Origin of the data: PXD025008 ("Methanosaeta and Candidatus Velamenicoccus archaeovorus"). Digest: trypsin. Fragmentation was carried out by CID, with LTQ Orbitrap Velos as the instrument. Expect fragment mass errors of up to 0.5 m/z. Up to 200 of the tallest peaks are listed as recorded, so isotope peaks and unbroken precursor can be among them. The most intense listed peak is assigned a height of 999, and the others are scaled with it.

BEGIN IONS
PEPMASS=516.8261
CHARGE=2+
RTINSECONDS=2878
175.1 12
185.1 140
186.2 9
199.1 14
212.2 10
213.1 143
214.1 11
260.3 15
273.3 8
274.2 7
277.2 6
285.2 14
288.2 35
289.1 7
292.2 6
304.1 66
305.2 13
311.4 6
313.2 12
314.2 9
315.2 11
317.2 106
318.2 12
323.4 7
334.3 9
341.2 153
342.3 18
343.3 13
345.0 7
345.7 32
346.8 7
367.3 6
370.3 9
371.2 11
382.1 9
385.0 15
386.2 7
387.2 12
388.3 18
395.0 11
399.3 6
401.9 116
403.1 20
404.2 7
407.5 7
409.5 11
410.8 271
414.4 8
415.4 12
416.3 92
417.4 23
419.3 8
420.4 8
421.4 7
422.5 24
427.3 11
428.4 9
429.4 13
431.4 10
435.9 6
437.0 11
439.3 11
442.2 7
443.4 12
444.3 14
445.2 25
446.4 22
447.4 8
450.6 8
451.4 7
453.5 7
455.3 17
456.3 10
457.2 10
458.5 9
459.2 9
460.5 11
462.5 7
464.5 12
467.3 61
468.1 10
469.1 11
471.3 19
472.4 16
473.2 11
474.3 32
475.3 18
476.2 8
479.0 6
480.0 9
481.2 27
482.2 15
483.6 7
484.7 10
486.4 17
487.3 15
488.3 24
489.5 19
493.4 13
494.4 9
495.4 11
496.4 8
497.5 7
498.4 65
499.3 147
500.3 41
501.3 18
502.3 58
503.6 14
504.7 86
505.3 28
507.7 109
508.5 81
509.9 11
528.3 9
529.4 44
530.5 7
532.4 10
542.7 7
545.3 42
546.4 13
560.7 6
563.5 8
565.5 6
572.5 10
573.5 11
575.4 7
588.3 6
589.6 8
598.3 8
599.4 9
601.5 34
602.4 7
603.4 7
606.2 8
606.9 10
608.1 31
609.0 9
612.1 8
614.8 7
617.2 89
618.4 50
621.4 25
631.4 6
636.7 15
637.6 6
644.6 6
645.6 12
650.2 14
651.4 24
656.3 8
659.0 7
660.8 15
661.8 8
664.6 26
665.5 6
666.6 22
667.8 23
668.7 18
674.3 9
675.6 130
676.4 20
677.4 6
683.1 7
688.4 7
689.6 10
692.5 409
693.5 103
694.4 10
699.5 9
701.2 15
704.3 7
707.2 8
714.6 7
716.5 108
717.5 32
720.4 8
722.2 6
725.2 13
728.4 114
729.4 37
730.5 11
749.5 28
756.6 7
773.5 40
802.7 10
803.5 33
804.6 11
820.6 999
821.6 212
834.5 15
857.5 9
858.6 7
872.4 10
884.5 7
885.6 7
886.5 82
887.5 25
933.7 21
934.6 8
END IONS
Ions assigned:
mz,ion
820.6,y7+
692.5,y6+
410.8,y7++
821.6,y7+ 13C
341.2,b3+
213.1,b2+
185.1,a2+
507.7,precursor-H2O++
716.5,b6+
317.2,y3+
693.5,y6+ 13C
416.3,y4+
886.5,b8+
467.3,y8++
529.4,y5+
773.5,b7+
803.5,y7-NH3+
717.5,b6+ 13C
887.5,b8+ 13C
417.4,y4+ 13C
933.7,y8+
804.6,y7-NH3+ 13C
934.6,y8+ 13C
530.5,y5+ 13C
Rank 1: VIQYLVGLK, 0.99
Mods: none
Molecular formula: C50H85N11O12
Precursor mass error: -0.3 ppm
Bond coverage: 8 of 8
Observed mass: 1031.638 Da
Order not shown by the fragments: none